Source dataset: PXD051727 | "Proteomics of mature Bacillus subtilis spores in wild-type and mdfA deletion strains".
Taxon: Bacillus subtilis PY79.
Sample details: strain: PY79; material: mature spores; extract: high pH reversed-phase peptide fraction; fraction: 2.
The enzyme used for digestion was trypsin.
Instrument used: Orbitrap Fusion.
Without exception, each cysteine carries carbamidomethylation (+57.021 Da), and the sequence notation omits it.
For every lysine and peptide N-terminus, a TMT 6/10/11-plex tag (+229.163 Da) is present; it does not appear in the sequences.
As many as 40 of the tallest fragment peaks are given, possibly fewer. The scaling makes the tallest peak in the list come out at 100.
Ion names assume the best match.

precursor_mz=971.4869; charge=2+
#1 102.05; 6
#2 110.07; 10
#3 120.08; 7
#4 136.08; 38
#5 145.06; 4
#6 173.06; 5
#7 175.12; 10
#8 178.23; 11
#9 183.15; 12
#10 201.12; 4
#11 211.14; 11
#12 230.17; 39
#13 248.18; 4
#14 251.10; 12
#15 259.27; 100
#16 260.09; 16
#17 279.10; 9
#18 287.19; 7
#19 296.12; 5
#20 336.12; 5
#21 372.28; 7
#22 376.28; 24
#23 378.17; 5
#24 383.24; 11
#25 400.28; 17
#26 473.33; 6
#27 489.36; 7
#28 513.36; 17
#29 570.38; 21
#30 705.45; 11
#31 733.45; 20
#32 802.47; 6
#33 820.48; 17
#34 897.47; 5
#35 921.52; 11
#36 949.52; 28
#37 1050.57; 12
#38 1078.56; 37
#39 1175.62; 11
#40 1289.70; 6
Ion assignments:
whole tag: 230.17
immonium Y: 136.08
b8: 1078.56
b7: 949.52
b4: 570.38
b5: 733.45
b3: 513.36
b2: 400.28
b6: 820.48
internal SGD: 260.09
a8: 1050.57
internal PL-28: 183.15
internal YS: 251.10
a5: 705.45
b9: 1175.62
internal PL: 211.14
a7: 921.52
y2-17: 279.10
a2: 372.28
b1: 287.19
b6-18: 802.47
immonium E: 102.05
internal GD: 173.06
internal GDY: 336.12
y2: 296.12
internal SG: 145.06
Peptide: GILGYSEEPLVSGDYN (0.98)
Modified residues: only the fixed ones | Chemical formula: C84[13C]4H133N18[15N]O30 | Theoretical neutral mass: 1940.9570 Da | Mass error: +1.1 ppm | Intensity explained: 65% | Protein: Glyceraldehyde-3-phosphate dehydrogenase 1 (gapA, P09124) | Protein's organism: Bacillus subtilis | Observed mass: 1940.959 Da | Peptide ends: one end was not made by the enzyme